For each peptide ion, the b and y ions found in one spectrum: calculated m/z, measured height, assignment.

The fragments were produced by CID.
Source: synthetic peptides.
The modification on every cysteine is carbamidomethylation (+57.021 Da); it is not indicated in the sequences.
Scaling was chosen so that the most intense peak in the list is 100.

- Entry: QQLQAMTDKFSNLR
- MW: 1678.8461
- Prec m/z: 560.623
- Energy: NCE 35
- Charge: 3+
m/z (Th)	Abund	Annotation
591.800	100	y10^2+
712.372	93	y12^2+
655.830	92	y11^2+
636.346	69	y5
490.762	50	y8^2+
489.278	46	y4
382.724	44	y6^2+
402.246	10	y3
318.677	7	y5^2+
764.441	7	y6
879.468	6	y7
370.208	6	b3
696.832	6	b12^2+
980.516	4	y8
776.401	3	y13^2+
753.375	3	b13^2+
498.267	3	b4
556.282	3	y9^2+
175.119	3	y1
257.124	3	b2
288.203	3	y2
700.345	2	b6
245.143	2	y4^2+
569.304	2	b5
916.419	2	b8
801.392	1	b7
596.295	1	b10^2+
1044.514	1	b9
1182.594	1	y10
1111.556	1	y9
1310.652	1	y11
1423.736	1	y12
$$$$

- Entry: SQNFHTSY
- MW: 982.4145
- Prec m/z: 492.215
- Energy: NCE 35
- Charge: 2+
m/z (Th)	Abund	Annotation
768.331	100	y6
802.348	49	b7
216.098	46	b2
182.081	29	y1
401.678	18	b7^2+
614.268	15	b5
654.288	14	y5
507.220	14	y4
370.161	10	y3
269.113	8	y2
715.316	8	b6
448.698	8	y7^2+
477.209	8	b4
330.141	4	b3
384.669	1	y6^2+
358.162	1	b6^2+
896.390	1	y7
254.114	1	y4^2+
$$$$

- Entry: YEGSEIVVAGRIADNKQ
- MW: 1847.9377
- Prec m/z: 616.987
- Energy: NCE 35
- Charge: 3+
m/z (Th)	Abund	Annotation
293.113	100	b2
843.444	78	y16^2+
585.833	60	y11^2+
389.214	40	y3
730.873	39	b14^2+
642.375	36	y12^2+
706.896	35	y13^2+
778.362	35	b7
778.923	35	y15^2+
536.299	32	y10^2+
851.942	25	b16^2+
750.412	25	y14^2+
486.765	21	y9^2+
581.299	11	b11^2+
451.246	11	y8^2+
566.209	9	b5
575.278	9	y5
679.293	9	b6
350.135	8	b3
504.241	8	y4
637.841	7	b12^2+
688.362	7	y6
437.167	5	b4
948.467	5	b9
877.430	4	b8
787.894	4	b15^2+
901.485	3	y8
972.522	3	y9
1071.591	2	y10
1170.659	2	y11
275.171	2	y2
422.735	1	y7^2+
673.359	1	b13^2+
1161.590	1	b11
1345.711	1	b13
1283.743	1	y12
1005.489	1	b10
1274.674	1	b12
1460.738	1	b14
1412.786	1	y13
288.143	1	y5^2+
1574.781	1	b15
195.111	1	y3^2+
$$$$

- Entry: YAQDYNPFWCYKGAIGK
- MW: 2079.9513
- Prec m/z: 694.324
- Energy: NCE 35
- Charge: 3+
m/z (Th)	Abund	Annotation
923.933	100	y15^2+
859.903	93	y14^2+
802.390	40	y13^2+
663.837	40	y11^2+
959.451	23	y16^2+
720.858	17	y12^2+
235.108	9	b2
478.193	8	b4
363.166	6	b3
641.257	5	b5
448.737	5	y8^2+
755.299	3	b6
541.776	3	y9^2+
615.310	2	y10^2+
445.277	2	y5
896.466	1	y8
1082.545	1	y9
852.352	1	b7
999.421	1	b8
882.877	1	b14^2+
317.218	1	y3
1185.500	1	b9
736.435	1	y7
573.372	1	y6
204.134	1	y2
1229.614	1	y10
818.848	1	b12^2+
388.255	1	y4
287.190	1	y6^2+
1440.709	1	y12
847.359	1	b13^2+
1508.594	1	b11
1345.531	1	b10
1603.773	1	y13
$$$$

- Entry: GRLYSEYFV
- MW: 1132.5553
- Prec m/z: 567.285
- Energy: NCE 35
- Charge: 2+
m/z (Th)	Abund	Annotation
508.745	100	b8^2+
869.415	28	b7
1016.484	16	b8
265.155	11	y2
706.352	7	b6
490.277	4	b4
428.218	4	y3
435.211	3	b7^2+
538.774	3	y8^2+
644.293	2	y5
577.309	1	b5
920.440	1	y7
557.261	1	y4
807.356	1	y6
327.214	1	b3
214.130	1	b2
353.680	1	b6^2+
289.158	1	b5^2+
$$$$

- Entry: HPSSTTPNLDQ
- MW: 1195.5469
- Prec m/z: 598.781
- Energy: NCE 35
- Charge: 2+
m/z (Th)	Abund	Annotation
586.283	100	y5
611.278	81	b6
935.458	72	b9
1050.485	44	b10
262.103	36	y2
525.746	13	b10^2+
687.331	11	y6
822.374	10	b8
468.233	10	b9^2+
510.231	9	b5
235.119	7	b2
375.187	5	y3
788.378	3	y7
962.443	3	y9
489.230	2	y4
409.183	2	b4
411.691	1	b8^2+
708.331	1	b7
322.151	1	b3
875.411	1	y8
306.143	1	b6^2+
$$$$

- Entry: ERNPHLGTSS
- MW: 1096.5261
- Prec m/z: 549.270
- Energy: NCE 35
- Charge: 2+
m/z (Th)	Abund	Annotation
634.306	100	b5
496.749	86	b9^2+
497.247	86	b4
747.390	85	b6
484.749	57	y9^2+
453.233	41	b8^2+
464.235	41	y5
374.198	40	b6^2+
402.709	32	b7^2+
400.194	26	b3
698.347	25	y7
804.411	14	b7
601.294	11	y6
812.390	10	y8
193.082	9	y2
351.151	8	y4
286.151	8	b2
317.656	8	b5^2+
905.459	4	b8
406.698	1	y8^2+
301.151	1	y6^2+
968.491	1	y9
$$$$

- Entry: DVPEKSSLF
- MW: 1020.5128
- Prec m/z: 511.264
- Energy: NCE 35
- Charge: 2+
m/z (Th)	Abund	Annotation
404.216	100	y7^2+
807.425	19	y7
215.103	6	b2
856.441	4	b8
166.086	2	y1
428.724	1	b8^2+
581.329	1	y5
710.372	1	y6
453.234	1	y4
743.357	1	b7
569.293	1	b5
279.170	1	y2
441.198	1	b4
656.325	1	b6
312.155	1	b3
366.202	1	y3
372.182	1	b7^2+
285.150	1	b5^2+
$$$$

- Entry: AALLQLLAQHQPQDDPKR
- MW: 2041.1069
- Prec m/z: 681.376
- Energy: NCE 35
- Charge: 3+
m/z (Th)	Abund	Annotation
837.440	100	y14^2+
660.326	91	y11^2+
773.410	83	y13^2+
716.868	76	y12^2+
893.982	75	y15^2+
400.267	45	y3
560.778	33	y9^2+
610.392	29	b6
950.524	29	y16^2+
515.294	26	y4
855.432	25	y7
723.476	22	b7
256.166	19	b3
624.808	18	y10^2+
369.250	17	b4
428.220	15	y7^2+
497.308	14	b5
794.513	13	b8
764.418	12	b14^2+
922.572	11	b9
821.931	11	b15^2+
1187.690	9	b11
642.875	9	b12^2+
630.321	8	y5
594.348	7	b11^2+
530.319	6	b10^2+
1059.631	5	b10
758.379	5	y6
258.150	5	y4^2+
983.490	4	y8
1120.549	3	y9
492.249	2	y8^2+
934.505	2	b17^2+
986.042	2	y17^2+
200.637	1	y3^2+
1527.828	1	b14
303.214	1	y2
1248.608	1	y10
1319.645	1	y11
1412.801	1	b13
1642.855	1	b15
1284.742	1	b12
315.664	1	y5^2+
1432.729	1	y12
$$$$

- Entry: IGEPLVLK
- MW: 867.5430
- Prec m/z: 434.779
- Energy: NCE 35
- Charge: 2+
m/z (Th)	Abund	Annotation
569.402	100	y5
755.466	76	y7
698.445	38	y6
300.155	32	b3
171.113	28	b2
260.197	17	y2
609.361	10	b6
722.445	6	b7
359.265	6	y3
349.726	4	y6^2+
147.113	3	y1
510.292	3	b5
472.349	2	y4
285.205	1	y5^2+
397.208	1	b4
236.678	1	y4^2+
$$$$

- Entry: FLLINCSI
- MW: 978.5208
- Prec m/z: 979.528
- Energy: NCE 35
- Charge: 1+
m/z (Th)	Abund	Annotation
719.376	100	y6
493.208	87	y4
761.401	73	b6
848.433	73	b7
601.371	65	b5
606.292	61	y5
374.244	30	b3
487.328	23	b4
379.165	19	y3
832.460	3	y7
$$$$

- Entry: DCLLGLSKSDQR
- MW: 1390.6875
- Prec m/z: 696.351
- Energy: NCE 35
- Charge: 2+
m/z (Th)	Abund	Annotation
1089.525	100	b10
303.178	68	y2
890.469	51	y8
638.838	46	y11^2+
720.363	29	y6
1003.553	18	y9
389.149	13	b3
558.822	13	y10^2+
559.254	13	b5
833.448	10	y7
974.498	10	b9
633.331	10	y5
505.237	10	y4
502.233	8	b4
502.280	8	y9^2+
672.339	7	b6
276.065	7	b2
1116.637	4	y10
759.371	3	b7
418.204	3	y3
445.738	2	y8^2+
1217.583	2	b11
887.466	2	b8
444.236	1	b8^2+
417.227	1	y7^2+
545.266	1	b10^2+
$$$$

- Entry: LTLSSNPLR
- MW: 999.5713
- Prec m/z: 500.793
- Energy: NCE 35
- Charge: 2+
m/z (Th)	Abund	Annotation
786.447	100	y7
673.363	64	y6
586.331	30	y5
393.727	30	y7^2+
385.256	28	y3
215.139	28	b2
415.255	11	b4
444.251	8	y8^2+
616.330	7	b6
887.495	6	y8
175.119	4	y1
826.467	3	b8
328.223	2	b3
288.203	2	y2
713.383	1	b7
293.669	1	y5^2+
250.153	1	y4^2+
$$$$

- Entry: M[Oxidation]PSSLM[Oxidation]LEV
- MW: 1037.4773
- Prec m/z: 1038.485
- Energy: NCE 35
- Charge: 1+
m/z (Th)	Abund	Annotation
921.406	100	b8
792.363	52	b7
679.279	25	b6
532.244	13	b5
707.364	12	y6
794.396	10	y7
507.248	6	y4
891.449	5	y8
620.332	4	y5
332.127	2	b3
419.159	2	b4
360.213	1	y3
$$$$